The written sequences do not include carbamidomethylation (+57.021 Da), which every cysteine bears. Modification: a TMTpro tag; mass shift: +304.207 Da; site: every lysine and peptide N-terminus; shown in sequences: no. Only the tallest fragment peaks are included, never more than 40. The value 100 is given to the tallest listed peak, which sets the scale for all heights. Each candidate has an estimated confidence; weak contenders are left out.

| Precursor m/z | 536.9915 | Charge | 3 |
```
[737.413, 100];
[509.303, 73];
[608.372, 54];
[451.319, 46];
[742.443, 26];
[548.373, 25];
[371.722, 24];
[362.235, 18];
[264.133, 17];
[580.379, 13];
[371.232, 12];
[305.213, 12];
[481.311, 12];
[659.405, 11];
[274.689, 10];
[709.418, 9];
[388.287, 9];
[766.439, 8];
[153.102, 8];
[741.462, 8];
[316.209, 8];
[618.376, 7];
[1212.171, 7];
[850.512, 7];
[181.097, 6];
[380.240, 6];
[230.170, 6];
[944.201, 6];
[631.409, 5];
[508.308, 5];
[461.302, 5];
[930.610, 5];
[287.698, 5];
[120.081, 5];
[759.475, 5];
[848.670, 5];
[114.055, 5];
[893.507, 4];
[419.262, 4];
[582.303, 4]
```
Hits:
1. GFVEIQT(-18.01)PK	fairly high
Elemental formula: C63[13C]14H123N13[15N]4O19; Matched intensity: 80%; Bond coverage: 8 of 8; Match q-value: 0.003; Source protein: Aspartate--tRNA ligase, cytoplasmic (DARS1, P14868); Location: 214-222; Observed mass: 1607.953 Da; Order not shown by the fragments: none
Annotated peaks: F immonium 120.08, int T(-18.01)P-CO 153.10, int T(-18.01)P 181.10, y2++ 274.69, intact tag 305.21, y3++ 316.21, b1+ 362.24, y4-H2O++ 371.23, y4-NH3++ 371.72, y4++ 380.24, y1+ 451.32, a2+ 481.31, b2+ 509.30, y2+ 548.37, a3+ 580.38, b3+ 608.37, y3+ 631.41, a4+ 709.42, b4+ 737.41, y4-H2O+ 741.46, y4-NH3+ 742.44, y4+ 759.48

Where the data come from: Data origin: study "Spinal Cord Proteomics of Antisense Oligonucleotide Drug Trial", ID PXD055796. Organism(s): Homo sapiens. Sample details: run type: fraction series; material: spinal cord tissue; extract: high-pH reversed-phase peptide fraction; fraction: 06. Proteins were cut into peptides with trypsin. Run on Orbitrap Astral, fragmented with HCD.